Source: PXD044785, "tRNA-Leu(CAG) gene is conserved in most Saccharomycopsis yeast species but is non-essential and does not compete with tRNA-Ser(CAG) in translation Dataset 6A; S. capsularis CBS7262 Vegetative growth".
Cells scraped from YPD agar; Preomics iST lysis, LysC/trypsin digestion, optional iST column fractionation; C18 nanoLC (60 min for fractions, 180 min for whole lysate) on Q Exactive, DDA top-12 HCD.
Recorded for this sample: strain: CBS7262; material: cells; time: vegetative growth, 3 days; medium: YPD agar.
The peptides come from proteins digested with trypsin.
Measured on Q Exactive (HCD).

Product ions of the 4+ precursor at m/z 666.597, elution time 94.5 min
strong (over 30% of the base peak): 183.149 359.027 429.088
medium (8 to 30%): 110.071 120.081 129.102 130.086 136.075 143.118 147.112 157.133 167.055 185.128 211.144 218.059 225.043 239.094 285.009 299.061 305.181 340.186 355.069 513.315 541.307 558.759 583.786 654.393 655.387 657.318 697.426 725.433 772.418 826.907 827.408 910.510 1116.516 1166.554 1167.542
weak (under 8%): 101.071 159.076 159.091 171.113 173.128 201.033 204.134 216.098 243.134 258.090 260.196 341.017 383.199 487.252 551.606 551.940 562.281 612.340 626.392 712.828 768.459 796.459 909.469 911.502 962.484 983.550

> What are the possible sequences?
VRDGIIAAGGTPLEFPC(cam)HPIQETGK - 0.99

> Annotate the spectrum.
101.071 imm(Q), 110.071 imm(H), 120.081 b2-NH3++, 129.102 y1-H2O, 130.086 y1-NH3, 147.112 y1, 204.134 y2, 216.098 internal-GGT, 305.181 y3, 340.186 internal-PLE, 487.252 internal-PLEF, 513.315 a5, 541.307 b5, 551.606 y14+++, 551.940 y14+++ 13C, 562.281 y5, 583.786 y10++, 626.392 a6, 654.393 b6, 657.318 y11++, 712.828 y12-H2O++, 725.433 b7, 772.418 y7, 796.459 b8, 826.907 y14++, 827.408 y14++ 13C, 909.469 y8, 910.510 b10, 1166.554 y10

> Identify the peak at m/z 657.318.
What appears at m/z 657.318 is y11++, namely the last 11 residues (FPCHPIQETGK), charge 2+.

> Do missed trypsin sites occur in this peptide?
1 skipped, after R2.

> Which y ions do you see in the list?
y1, y2, y3, y5, y7, y8, y10, y11 and y14.